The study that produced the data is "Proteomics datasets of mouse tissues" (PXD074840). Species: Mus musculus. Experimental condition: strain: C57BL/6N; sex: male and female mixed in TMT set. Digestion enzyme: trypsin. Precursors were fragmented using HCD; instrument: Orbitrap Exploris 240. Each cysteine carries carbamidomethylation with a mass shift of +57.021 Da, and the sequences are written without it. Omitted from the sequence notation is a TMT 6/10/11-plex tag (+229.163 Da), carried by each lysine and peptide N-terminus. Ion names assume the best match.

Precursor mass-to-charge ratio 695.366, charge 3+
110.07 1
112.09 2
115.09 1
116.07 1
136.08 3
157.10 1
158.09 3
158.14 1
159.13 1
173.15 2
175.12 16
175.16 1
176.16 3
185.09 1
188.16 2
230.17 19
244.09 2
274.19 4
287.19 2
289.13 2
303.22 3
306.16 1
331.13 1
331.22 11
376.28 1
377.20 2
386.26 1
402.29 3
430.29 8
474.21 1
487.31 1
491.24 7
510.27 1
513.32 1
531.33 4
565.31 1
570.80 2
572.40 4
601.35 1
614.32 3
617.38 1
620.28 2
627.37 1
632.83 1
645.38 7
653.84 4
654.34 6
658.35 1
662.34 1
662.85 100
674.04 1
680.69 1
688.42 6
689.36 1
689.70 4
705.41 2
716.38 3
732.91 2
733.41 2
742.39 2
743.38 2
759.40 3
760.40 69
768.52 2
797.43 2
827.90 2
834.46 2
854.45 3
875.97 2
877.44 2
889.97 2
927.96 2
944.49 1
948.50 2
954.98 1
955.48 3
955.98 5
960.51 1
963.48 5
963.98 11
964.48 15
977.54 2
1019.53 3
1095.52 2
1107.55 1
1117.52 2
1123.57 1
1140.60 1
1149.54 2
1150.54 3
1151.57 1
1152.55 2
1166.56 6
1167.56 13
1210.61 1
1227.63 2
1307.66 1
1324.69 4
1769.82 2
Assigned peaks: y1 +R (175.12) | y2 +M (306.16) | y3 +A (377.20) | y4 +N (491.24) | y5 +E (620.28) | y6 +K (977.54) | y7 +Y (1140.60) | y7^2 (570.80) | y8 +S (1227.63) | y8^2 (614.32) | y9 +P (1324.69) | y9^2 (662.85) | y12^2 +TND (827.90) | y13^2 +V (877.44) | b1 +T (331.22) | b2 +V (430.29) | b3 +T (531.33) | b4 +N (645.38) | b5 +D (760.40) | b7 +PS (944.49) | b8 +Y (1107.55) | b9^2 +K (732.91) | b10^2 +E (797.43) | b11^2 +N (854.45) | b12^2 +A (889.97) | y1-NH3 (158.09) | y2-NH3 (289.13) | y4-NH3 (474.21) | y6-NH3 (960.51) | y7-NH3 (1123.57) | y8-NH3 (1210.61) | y9-NH3 (1307.66) | y9-H2O^2 (653.84) | y9-NH3^2 (654.34) | b3-H2O (513.32) | b4-H2O (627.37) | b5-H2O (742.39) | b5-NH3 (743.38) | a1 (303.22) | a2 (402.29) | a4 (617.38) | prec-H2O^3 (689.36) | prec-NH3^3 (689.70) | PS-CO internal (157.10) | PS internal (185.09) | EN internal (244.09) | TND internal (331.13) | KE internal (487.31) | KEN internal (601.35) | PSYK internal (705.41) | PSYKE internal (834.46) | PSYKEN internal (948.50) | Imm-R-NH3 (112.09) | Imm-Y (136.08) | intact tag (230.17) | b9^2 isotope (733.41)
Likeliest peptide: TVTNDPSYKENAMR (near certain, 99%)
Modified residues: only the fixed ones; Theoretical neutral mass: 2083.0774 Da; Intensity explained: 72%; Bonds covered: 13 of 13; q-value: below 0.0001; Protein match: UDP-glucuronosyltransferase (Ugt2b34, Q8K154); Residues: 434-447; Organism: Mus musculus; Neutral mass: 2083.076 Da; Residues whose order the peaks leave open: none